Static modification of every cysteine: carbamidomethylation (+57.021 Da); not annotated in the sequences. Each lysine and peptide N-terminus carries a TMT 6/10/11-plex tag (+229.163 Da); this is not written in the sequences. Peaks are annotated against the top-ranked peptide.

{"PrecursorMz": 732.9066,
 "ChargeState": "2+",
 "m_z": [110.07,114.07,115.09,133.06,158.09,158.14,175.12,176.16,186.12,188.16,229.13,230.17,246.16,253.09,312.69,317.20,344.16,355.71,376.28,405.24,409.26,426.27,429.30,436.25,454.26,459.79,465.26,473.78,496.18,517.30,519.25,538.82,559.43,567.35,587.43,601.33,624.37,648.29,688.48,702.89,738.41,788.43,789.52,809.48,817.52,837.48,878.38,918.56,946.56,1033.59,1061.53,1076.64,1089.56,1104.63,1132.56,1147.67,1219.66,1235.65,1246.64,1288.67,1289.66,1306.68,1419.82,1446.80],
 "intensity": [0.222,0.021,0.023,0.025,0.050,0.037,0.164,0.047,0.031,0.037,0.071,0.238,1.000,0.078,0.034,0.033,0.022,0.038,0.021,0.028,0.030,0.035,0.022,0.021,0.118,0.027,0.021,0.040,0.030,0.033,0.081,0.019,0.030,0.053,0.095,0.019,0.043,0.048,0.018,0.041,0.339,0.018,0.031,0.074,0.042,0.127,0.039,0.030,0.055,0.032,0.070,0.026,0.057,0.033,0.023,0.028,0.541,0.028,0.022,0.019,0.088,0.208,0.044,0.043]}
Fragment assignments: 175.12 y1, 246.16 y2, 519.25 y5, 648.29 y6, 878.38 y8, 587.43 b1, 688.48 b2, 817.52 b3, 946.56 b4, 473.78 b4 2+, 1033.59 b5, 517.30 b5 2+, 1104.63 b6, 1219.66 b7, 158.09 y1-NH3, 229.13 y2-NH3, 344.16 y3-NH3, 601.33 b7-H2O 2+, 559.43 a1, 789.52 a3, 918.56 a4, 1076.64 a6, 230.17 cleaved tag
Possible peptides:
- KTEESADAR, 99%
Share of listed intensity explained: 54%
Cleavages seen: 8 of 8
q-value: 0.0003
Source protein: Laminin subunit beta-1 (LAMB1, P07942)
Neutral mass: 1463.799 Da

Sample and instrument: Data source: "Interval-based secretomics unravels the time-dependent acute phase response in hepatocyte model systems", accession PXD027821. The biological material was derived from Homo sapiens. Conditions of this sample: material: secretome (cell culture supernatant). Digestion: trypsin. Instrument of acquisition: Q Exactive.